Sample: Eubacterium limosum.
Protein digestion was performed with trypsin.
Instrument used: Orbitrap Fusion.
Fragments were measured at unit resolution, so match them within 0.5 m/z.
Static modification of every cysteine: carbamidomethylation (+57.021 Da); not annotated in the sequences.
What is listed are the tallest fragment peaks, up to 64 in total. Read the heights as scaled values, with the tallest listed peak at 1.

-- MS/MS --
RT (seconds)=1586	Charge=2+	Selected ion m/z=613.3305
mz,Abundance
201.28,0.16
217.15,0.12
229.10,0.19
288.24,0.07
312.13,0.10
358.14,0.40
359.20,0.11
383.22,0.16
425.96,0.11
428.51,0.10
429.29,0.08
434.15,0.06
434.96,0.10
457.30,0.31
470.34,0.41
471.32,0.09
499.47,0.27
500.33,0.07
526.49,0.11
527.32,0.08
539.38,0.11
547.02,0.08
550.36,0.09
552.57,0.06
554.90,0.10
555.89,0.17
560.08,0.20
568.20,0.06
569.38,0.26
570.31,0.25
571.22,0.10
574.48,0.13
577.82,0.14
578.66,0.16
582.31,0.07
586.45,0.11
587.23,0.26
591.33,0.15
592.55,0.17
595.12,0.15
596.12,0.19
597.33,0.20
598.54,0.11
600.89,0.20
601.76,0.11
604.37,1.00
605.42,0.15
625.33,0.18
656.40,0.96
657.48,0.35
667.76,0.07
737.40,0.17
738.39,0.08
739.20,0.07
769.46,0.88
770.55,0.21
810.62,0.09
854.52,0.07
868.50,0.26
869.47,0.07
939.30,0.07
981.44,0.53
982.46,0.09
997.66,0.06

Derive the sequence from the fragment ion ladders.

A precursor at m/z 613.3305 with charge 2+ means a neutral mass of 1224.646 Da.

y series | from C-terminus | start H2O + H+ (19.018):
y2 312.13: +293.11 = possibly H + R (order not shown)
y3 383.22: +71.09 = A
y4 470.34: +87.12 = S
y5 569.38: +99.04 = V
y6 656.40: +87.02 = S
y7 769.46: +113.06 = L/I
y8 868.50: +99.04 = V
y9 997.66: +129.16 = E
What is left from the last y ion to MH+: 227.99 = possibly D + L/I, or E + V, or M + P, or N + N (order not shown)

The b ladder begins at 1.007 (a proton) and is read from the N-terminus:
b2 229.10: +228.09 = possibly D + L/I, or E + V, or M + P, or N + N (order not shown)
b3 358.14: +129.04 = E
b4 457.30: +99.16 = V

Result: <gap 228.09>EVLSVSA<gap 293.11>, incomplete where a mass is shown. L stands for leucine or isoleucine, which have the same mass.

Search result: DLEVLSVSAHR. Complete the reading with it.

228.09 = DL (calculated 228.111)
293.11 = HR (calculated 293.160)
The whole peptide comes to 1224.646 Da, against 1224.646 measured.

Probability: 0.99
Interpreted peaks: 229.10 = b2 | 312.13 = y2 | 358.14 = b3 | 359.20 = b3 isotope | 383.22 = y3 | 434.96 = y8++ | 457.30 = b4 | 470.34 = y4 | 471.32 = y4 isotope | 499.47 = y9++ | 526.49 = b10++ | 555.89 = y10++ | 569.38 = y5 | 604.37 = precursor-H2O++ | 656.40 = y6 | 657.48 = y6 isotope | 769.46 = y7 | 770.55 = y7 isotope | 868.50 = y8 | 869.47 = y8 isotope | 997.66 = y9